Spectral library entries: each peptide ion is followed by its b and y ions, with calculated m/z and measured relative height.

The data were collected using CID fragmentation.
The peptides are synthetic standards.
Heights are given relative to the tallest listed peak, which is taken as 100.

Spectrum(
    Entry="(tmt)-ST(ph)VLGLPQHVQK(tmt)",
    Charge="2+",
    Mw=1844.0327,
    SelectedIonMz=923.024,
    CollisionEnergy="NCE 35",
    peak_list=[(317.202,2,"b1+"),(376.276,15,"y1+"),(498.216,11,"b2+"),(504.334,11,"y2+"),(539.832,1,"y7++"),(568.343,2,"y8++"),(597.285,8,"b3+"),(603.403,10,"y3+"),(624.885,1,"y9++"),(671.360,1,"b10++"),(674.419,2,"y10++"),(710.369,23,"b4+"),(735.389,6,"b11++"),(740.462,10,"y4+"),(767.390,16,"b5+"),(868.520,66,"y5+"),(880.474,59,"b6+"),(965.573,100,"y6+"),(1078.657,13,"y7+"),(1105.586,4,"b8+"),(1135.678,36,"y8+"),(1242.645,3,"b9+"),(1248.763,34,"y9+"),(1341.713,7,"b10+"),(1347.831,27,"y10+"),(1469.771,5,"b11+")]
)

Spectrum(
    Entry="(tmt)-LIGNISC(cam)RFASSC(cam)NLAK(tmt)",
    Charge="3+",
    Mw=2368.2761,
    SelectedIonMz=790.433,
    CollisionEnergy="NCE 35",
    peak_list=[(343.254,22,"b1+"),(376.276,28,"y1+"),(417.739,1,"y5++"),(447.313,25,"y2+"),(456.338,17,"b2+"),(513.360,5,"b3+"),(540.289,4,"y8++"),(560.397,12,"y3+"),(572.329,17,"b8++"),(627.403,16,"b4+"),(645.863,7,"b9++"),(674.440,15,"y4+"),(681.382,12,"b10++"),(691.874,4,"y10++"),(724.898,7,"b11++"),(740.487,31,"b5+"),(768.414,10,"b12++"),(771.890,16,"y11++"),(815.406,20,"y12++"),(827.519,10,"b6+"),(834.471,12,"y5+"),(848.429,11,"b13++"),(871.948,2,"y13++"),(905.451,25,"b14++"),(921.503,11,"y6+"),(928.969,15,"y14++"),(957.480,67,"y15++"),(961.993,22,"b15++"),(987.549,5,"b7+"),(997.511,28,"b16++"),(1008.535,16,"y7+"),(1014.022,100,"y16++"),(1079.572,9,"y8+"),(1226.640,10,"y9+"),(1290.719,1,"b9+"),(1361.756,2,"b10+")]
)

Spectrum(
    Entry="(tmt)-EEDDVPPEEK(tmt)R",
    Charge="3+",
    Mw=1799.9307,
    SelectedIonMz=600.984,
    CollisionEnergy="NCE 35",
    peak_list=[(266.692,7,"y2++"),(331.213,6,"y3++"),(359.213,2,"b1+"),(444.261,5,"y5++"),(488.255,5,"b2+"),(492.787,31,"y6++"),(532.377,2,"y2+"),(542.322,100,"y7++"),(603.282,1,"b3+"),(657.349,3,"y9++"),(718.309,59,"b4+"),(721.870,3,"y10++"),(813.917,6,"b10++"),(817.378,10,"b5+"),(887.515,3,"y5+"),(984.568,2,"y6+"),(1269.568,2,"b9+")]
)

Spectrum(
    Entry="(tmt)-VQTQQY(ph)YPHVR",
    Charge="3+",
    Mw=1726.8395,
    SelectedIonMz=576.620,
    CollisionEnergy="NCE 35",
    peak_list=[(175.119,5,"y1+"),(206.127,6,"y3++"),(254.653,14,"y4++"),(274.187,9,"y2+"),(329.239,16,"b1+"),(336.185,22,"y5++"),(411.246,12,"y3+"),(457.297,54,"b2+"),(508.299,100,"y4+"),(521.729,22,"y7++"),(558.345,35,"b3+"),(585.758,2,"y8++"),(636.282,4,"y9++"),(671.362,53,"y5+"),(686.403,55,"b4+"),(727.837,19,"b9++"),(777.371,25,"b10++"),(814.462,22,"b5+"),(914.392,58,"y6+"),(1042.451,23,"y7+"),(1057.492,17,"b6+"),(1220.555,5,"b7+")]
)

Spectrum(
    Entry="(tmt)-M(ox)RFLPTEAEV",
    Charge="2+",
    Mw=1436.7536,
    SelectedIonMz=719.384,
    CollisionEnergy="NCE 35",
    peak_list=[(247.129,1,"y2+"),(496.283,2,"b6++"),(533.307,2,"b2+"),(560.805,20,"b7++"),(596.323,18,"b8++"),(645.309,21,"y6+"),(660.845,100,"b9++"),(680.375,4,"b3+"),(758.393,3,"y7+"),(793.459,16,"b4+"),(991.560,1,"b6+"),(1061.563,2,"y9+"),(1120.602,3,"b7+"),(1191.639,3,"b8+")]
)

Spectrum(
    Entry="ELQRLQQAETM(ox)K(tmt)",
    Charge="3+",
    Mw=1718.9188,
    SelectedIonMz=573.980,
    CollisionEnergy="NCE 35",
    peak_list=[(312.683,46,"y3++"),(376.276,85,"y1+"),(377.204,23,"y4++"),(384.722,23,"b6++"),(412.723,23,"y5++"),(448.751,23,"b7++"),(476.752,62,"y6++"),(484.270,100,"b8++"),(523.311,62,"y2+"),(527.294,15,"b4+"),(540.781,62,"y7++"),(548.791,77,"b9++"),(597.323,15,"y8++"),(599.315,54,"b10++"),(624.359,85,"y3+"),(640.378,15,"b5+"),(672.832,38,"b11++"),(675.374,15,"y9++"),(739.403,23,"y10++"),(753.401,31,"y4+"),(768.436,31,"b6+"),(824.439,8,"y5+"),(896.495,23,"b7+"),(967.532,15,"b8+"),(1096.575,8,"b9+")]
)

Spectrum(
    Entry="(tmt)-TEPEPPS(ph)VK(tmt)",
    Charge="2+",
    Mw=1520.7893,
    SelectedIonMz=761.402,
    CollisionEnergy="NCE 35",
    peak_list=[(331.218,7,"b1+"),(376.276,25,"y1+"),(418.728,1,"y5++"),(460.260,60,"b2+"),(475.344,38,"y2+"),(483.249,3,"y6++"),(557.313,3,"b3+"),(596.297,1,"y8++"),(642.343,7,"y3+"),(686.356,100,"b4+"),(739.395,27,"y4+"),(783.409,1,"b5+"),(836.448,33,"y5+"),(965.491,18,"y6+"),(1047.460,4,"b7+"),(1062.543,26,"y7+"),(1146.528,3,"b8+")]
)